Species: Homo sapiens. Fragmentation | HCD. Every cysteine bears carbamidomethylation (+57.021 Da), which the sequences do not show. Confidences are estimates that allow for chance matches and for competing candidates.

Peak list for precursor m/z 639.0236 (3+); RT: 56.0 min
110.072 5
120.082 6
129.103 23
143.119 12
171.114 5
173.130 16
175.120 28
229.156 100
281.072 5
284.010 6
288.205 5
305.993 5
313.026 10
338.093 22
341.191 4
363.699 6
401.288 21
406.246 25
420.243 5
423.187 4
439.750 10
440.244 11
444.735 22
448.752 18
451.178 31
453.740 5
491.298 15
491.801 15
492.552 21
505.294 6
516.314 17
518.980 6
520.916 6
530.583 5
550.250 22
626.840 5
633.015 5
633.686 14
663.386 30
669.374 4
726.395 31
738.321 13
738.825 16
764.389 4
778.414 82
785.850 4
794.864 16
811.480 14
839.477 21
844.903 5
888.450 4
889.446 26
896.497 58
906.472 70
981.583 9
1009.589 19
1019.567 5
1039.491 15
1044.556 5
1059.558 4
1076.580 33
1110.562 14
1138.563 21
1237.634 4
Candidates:
#1 [Acetyl]-GIKISQGLGLQDFDLIR [fairly confident, 85%]
Modified residues: acetylation on the N-terminus; Formula: C86H143N23O26; Calculated mass: 1914.0575 Da; Error: -4.4 ppm; Backbone bonds with an ion: 10 of 16
Explained peaks: 120.082: Imm-F; 171.114: b3++; 175.120: y1; 288.205: y2; 401.288: y3; 444.735: y7-H2O++; 453.740: y7++; 516.314: y4; 663.386: y5; 778.414: y6; 889.446: y7-NH3; 906.472: y7; 1019.567: y8; 1059.558: y9-NH3; 1076.580: y9